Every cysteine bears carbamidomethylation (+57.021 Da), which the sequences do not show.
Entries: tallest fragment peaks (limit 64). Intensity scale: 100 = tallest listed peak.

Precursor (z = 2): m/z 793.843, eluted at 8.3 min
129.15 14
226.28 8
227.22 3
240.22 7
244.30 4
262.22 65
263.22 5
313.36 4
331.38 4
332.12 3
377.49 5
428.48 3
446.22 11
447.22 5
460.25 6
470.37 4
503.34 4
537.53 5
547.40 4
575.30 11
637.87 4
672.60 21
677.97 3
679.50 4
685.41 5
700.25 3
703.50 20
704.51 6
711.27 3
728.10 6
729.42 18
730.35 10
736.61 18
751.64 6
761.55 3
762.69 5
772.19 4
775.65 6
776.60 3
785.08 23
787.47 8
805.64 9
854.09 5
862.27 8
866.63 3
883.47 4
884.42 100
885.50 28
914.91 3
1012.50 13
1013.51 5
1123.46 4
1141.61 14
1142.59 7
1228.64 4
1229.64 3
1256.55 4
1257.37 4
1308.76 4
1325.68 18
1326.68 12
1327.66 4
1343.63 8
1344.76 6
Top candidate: DKSDEKPSYCN(deam)SR
ID confidence: 0.99
Could also be: none
Formula: C63H99N19O27S | Calculated monoisotopic mass: 1585.6679 Da | Intensity explained: 68% | Cleavages seen: 9 of 12 | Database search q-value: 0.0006 | Taxon: Homo sapiens | Stretches of unproven order: Y9-N11, S12-R13
Fragment matches: 226.28 [b2-H2O]; 262.22 [y2]; 313.36 [b3-H2O]; 446.22 [b4]; 547.40 [a5]; 575.30 [b5]; 672.60 [y11 2+]; 685.41 [b6-H2O]; 700.25 [y5]; 703.50 [b6]; 704.51 [b6 M+1]; 736.61 [y12 2+]; 785.08 [p-H2O 2+]; 787.47 [y6]; 884.42 [y7]; 885.50 [y7 M+1]; 1012.50 [y8]; 1013.51 [y8 M+1]; 1123.46 [y9-H2O]; 1141.61 [y9]; 1142.59 [y9 M+1]; 1256.55 [y10]; 1325.68 [b11]; 1326.68 [b11 M+1]; 1343.63 [y11]; 1344.76 [y11 M+1]

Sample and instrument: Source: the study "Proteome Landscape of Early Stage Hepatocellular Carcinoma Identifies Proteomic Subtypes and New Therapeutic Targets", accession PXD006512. The sample is from Homo sapiens. Protease for the digest: trypsin. The peptide ions were fragmented by HCD; the mass spectrometer was Orbitrap Fusion. Low-resolution MS/MS; allow 0.5 m/z on fragment masses.